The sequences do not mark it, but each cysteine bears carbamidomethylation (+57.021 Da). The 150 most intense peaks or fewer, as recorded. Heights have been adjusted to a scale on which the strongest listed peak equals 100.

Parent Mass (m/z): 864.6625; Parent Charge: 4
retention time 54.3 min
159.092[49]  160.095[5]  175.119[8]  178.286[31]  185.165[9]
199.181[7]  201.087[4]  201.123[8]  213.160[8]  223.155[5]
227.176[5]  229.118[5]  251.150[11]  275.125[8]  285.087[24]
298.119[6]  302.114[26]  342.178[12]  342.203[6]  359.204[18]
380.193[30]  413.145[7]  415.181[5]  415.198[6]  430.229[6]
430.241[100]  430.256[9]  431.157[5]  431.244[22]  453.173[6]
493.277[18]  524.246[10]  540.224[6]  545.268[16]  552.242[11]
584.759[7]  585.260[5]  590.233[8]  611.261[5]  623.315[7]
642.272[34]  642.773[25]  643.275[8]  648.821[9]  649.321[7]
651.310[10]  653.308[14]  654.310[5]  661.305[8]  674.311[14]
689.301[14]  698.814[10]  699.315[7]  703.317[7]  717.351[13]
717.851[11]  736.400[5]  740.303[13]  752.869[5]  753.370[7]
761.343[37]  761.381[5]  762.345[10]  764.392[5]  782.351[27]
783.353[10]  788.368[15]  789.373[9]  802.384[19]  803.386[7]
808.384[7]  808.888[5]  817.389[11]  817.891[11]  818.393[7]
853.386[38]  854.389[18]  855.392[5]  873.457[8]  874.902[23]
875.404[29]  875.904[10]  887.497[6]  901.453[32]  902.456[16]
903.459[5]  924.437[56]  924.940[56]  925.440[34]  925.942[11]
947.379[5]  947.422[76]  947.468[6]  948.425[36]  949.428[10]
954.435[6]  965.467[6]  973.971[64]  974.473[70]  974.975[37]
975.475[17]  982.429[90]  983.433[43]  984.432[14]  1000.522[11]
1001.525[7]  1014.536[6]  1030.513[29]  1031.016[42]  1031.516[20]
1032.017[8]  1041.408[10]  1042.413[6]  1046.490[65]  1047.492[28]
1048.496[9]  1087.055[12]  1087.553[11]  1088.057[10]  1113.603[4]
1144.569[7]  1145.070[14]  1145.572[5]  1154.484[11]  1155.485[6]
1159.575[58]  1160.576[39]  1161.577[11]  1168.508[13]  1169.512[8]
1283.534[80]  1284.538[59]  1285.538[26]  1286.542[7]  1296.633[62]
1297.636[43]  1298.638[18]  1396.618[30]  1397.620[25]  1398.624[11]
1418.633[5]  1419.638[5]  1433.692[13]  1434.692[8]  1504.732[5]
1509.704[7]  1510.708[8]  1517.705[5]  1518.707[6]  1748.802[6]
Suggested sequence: LEHLCEAEWDLLVVDEAHHLVWSEDAPSR
ID confidence: near certain
PTMs: only the fixed ones | Elemental formula: C153H227N41O49S | Monoisotopic mass: 3454.6252 Da | Mass error: -1.2 ppm | Matched intensity: 85% | Cleavages seen: 25 of 28 | Source protein: RNA polymerase-associated protein RapA (rapA, P60241) | Residues: 266-294 | Species: Escherichia coli | Neutral mass: 3454.621 Da | Residues whose order the peaks leave open: L1-H3, P27-S28
Explained peaks:
175.119 → y1
359.204 → y3
430.241 → y4
545.268 → y5
674.311 → y6
761.343 → y7
947.422 → y8
1046.490 → y9
1159.575 → y10
1296.633 → y11
648.821 → y11(2+)
1433.692 → y12
717.351 → y12(2+)
1504.732 → y13
752.869 → y13(2+)
817.389 → y14(2+)
1748.802 → y15
874.902 → y15(2+)
924.437 → y16(2+)
973.971 → y17(2+)
1030.513 → y18(2+)
1087.055 → y19(2+)
1144.569 → y20(2+)
380.193 → b3
493.277 → b4
653.308 → b5
782.351 → b6
853.386 → b7
982.429 → b8
1168.508 → b9
584.759 → b9(2+)
1283.534 → b10
642.272 → b10(2+)
1396.618 → b11
698.814 → b11(2+)
1509.704 → b12
342.178 → y3-17
808.384 → y14-18(2+)
965.467 → y17-17(2+)
954.435 → a8
185.165 → LV-28 internal
199.181 → LL-28 internal
201.087 → EA internal
201.123 → DL-28 internal
213.160 → LV internal
223.155 → HL-28 internal
227.176 → LL internal
229.118 → DL internal
251.150 → HL internal
275.125 → HH internal
302.114 → WD internal
342.203 → DLL internal
413.145 → EWD-18 internal
415.181 → VDEA internal
415.198 → WDL internal
431.157 → EWD internal
453.173 → DEAH internal
540.224 → EHLC internal
159.092 → W immonium
160.095 → W immonium+i
431.244 → y4+i
585.260 → b9(2+)+i
642.773 → b10(2+)+i
643.275 → b10(2+)+2i
649.321 → y11(2+)+i
654.310 → b5+i
699.315 → b11(2+)+i
717.851 → y12(2+)+i
753.370 → y13(2+)+i
762.345 → y7+i
783.353 → b6+i
808.888 → y14-18(2+)+i
817.891 → y14(2+)+i
818.393 → y14(2+)+2i
854.389 → b7+i
855.392 → b7+2i
875.404 → y15(2+)+i
875.904 → y15(2+)+2i
924.940 → y16(2+)+i
925.440 → y16(2+)+2i
925.942 → y16(2+)+3i
948.425 → y8+i
949.428 → y8+2i
974.473 → y17(2+)+i
974.975 → y17(2+)+2i
975.475 → y17(2+)+3i
983.433 → b8+i
984.432 → b8+2i
1031.016 → y18(2+)+i
1031.516 → y18(2+)+2i
1032.017 → y18(2+)+3i
1047.492 → y9+i
1048.496 → y9+2i
1087.553 → y19(2+)+i
1088.057 → y19(2+)+2i
1145.070 → y20(2+)+i
1145.572 → y20(2+)+2i
1160.576 → y10+i
1161.577 → y10+2i
1169.512 → b9+i
1284.538 → b10+i
1285.538 → b10+2i
1286.542 → b10+3i
1297.636 → y11+i
1298.638 → y11+2i
1397.620 → b11+i
1398.624 → b11+2i
1434.692 → y12+i
1510.708 → b12+i

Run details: Taxonomy: Escherichia coli. The sample: run type: fraction series; strain: K12; material: affinity pull-down eluate from cell lysate; genotype: SPA-tagged nusG; treatment: anti-FLAG pull-down, bait NusG; extract: sulfo-SDA crosslinked tryptic peptides, peptide size exclusion fraction; fraction: SEC fraction 06. Proteins were subjected to digestion with trypsin. Note that the instrument was Orbitrap Fusion Lumos.